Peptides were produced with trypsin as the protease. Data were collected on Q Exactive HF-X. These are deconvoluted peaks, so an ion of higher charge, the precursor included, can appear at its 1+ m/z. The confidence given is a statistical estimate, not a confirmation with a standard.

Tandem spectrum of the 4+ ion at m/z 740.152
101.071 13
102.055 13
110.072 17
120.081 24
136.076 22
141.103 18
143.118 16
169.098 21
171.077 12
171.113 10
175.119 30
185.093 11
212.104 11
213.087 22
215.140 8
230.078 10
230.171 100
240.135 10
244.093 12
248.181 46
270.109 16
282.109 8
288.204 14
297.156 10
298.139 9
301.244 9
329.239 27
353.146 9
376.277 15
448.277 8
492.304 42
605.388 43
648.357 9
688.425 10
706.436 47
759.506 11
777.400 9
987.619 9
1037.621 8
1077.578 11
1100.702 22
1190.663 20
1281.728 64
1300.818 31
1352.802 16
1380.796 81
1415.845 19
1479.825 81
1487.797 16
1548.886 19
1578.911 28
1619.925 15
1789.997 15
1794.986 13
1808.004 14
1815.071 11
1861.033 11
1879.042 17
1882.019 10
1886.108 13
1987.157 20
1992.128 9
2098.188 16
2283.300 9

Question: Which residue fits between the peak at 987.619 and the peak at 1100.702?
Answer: The distance between the peaks is 113.083, which fits the residue mass of leucine or isoleucine (L/I), 113.084.

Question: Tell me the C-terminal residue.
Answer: Arginine (R).

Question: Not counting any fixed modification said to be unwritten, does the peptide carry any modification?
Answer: Yes. Present: a TMT 6/10/11-plex tag on the N-terminus and a TMT 6/10/11-plex tag on K21.

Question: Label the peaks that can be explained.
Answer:
| m/z | ion |
|---|---|
| 102.055 | immonium E |
| 136.076 | immonium Y |
| 175.119 | y1 |
| 230.171 | intact tag |
| 270.109 | int. PDG |
| 301.244 | a1 |
| 329.239 | b1 |
| 492.304 | b2 |
| 605.388 | b3 |
| 688.425 | b4-H2O |
| 706.436 | b4 |
| 759.506 | y4 |
| 987.619 | y6 |
| 1100.702 | y7 |
| 1300.818 | y9 |
| 1415.845 | y10 |
| 1578.911 | y11 |
| 1794.986 | y13 |
| 1882.019 | y14 |

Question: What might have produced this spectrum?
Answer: (tmt)-VYLTPDGTSSEYDSILVEINK(tmt)R (confidence 0.99)

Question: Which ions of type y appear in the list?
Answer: y1, y4, y6, y7, y9, y10, y11, y13 and y14.

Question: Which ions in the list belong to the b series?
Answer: b1, b2, b3 and b4.

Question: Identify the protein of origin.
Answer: Plexin-B2 (PLXNB2, O15031), residues 418 to 439.